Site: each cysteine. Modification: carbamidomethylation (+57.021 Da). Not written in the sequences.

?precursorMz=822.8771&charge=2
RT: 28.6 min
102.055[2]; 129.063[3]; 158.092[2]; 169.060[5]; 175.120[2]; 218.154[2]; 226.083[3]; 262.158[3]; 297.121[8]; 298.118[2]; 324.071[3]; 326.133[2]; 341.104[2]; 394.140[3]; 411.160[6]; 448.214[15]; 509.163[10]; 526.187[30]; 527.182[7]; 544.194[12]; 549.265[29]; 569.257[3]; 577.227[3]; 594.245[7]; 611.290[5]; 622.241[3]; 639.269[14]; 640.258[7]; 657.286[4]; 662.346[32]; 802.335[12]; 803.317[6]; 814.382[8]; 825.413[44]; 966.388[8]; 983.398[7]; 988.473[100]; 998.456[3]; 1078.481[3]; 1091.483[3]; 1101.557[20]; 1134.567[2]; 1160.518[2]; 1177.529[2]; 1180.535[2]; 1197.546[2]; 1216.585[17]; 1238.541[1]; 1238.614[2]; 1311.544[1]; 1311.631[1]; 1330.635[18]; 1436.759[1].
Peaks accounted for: 175.12 is y(1) +R | 448.21 is y(4) +GES | 549.27 is y(5) +T | 662.35 is y(6) +I | 825.41 is y(7) +Y | 988.47 is y(8) +Y | 1101.56 is y(9) +I | 1216.59 is y(10) +D | 1330.64 is y(11) +N | 544.19 is b(5) | 657.29 is b(6) +I | 983.40 is b(8) +YY | 1197.55 is b(10) +IT | 158.09 is y(1)-NH3 | 169.06 is b(2)-H2O | 297.12 is b(3)-H2O | 411.16 is b(4)-H2O | 526.19 is b(5)-H2O | 527.18 is b(5)-NH3 | 639.27 is b(6)-H2O | 640.26 is b(6)-NH3 | 802.34 is b(7)-H2O | 803.32 is b(7)-NH3 | 966.39 is b(8)-NH3 | 1078.48 is b(9)-H2O | 1180.54 is b(10)-NH3 | 102.06 is a(1)
Peptide call: EGQNDIYYITGESR (confidence 99%)
Molecular formula: C70H105N19O27
Calculated mass: 1643.7427 Da
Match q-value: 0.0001
Precursor neutral mass: 1643.740 Da
Order taken from the database: E1-Q3, G11-S13

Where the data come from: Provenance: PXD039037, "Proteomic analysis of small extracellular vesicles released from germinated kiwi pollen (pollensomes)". The sample comes from Actinidia chinensis. Conditions of this sample: material: extracellular vesicles from pollen; treatment: germinated pollen; medium: germination medium (10% sucrose, boric acid, calcium nitrate). Digestion was done with trypsin. Tandem mass spectra were obtained on TripleTOF 6600.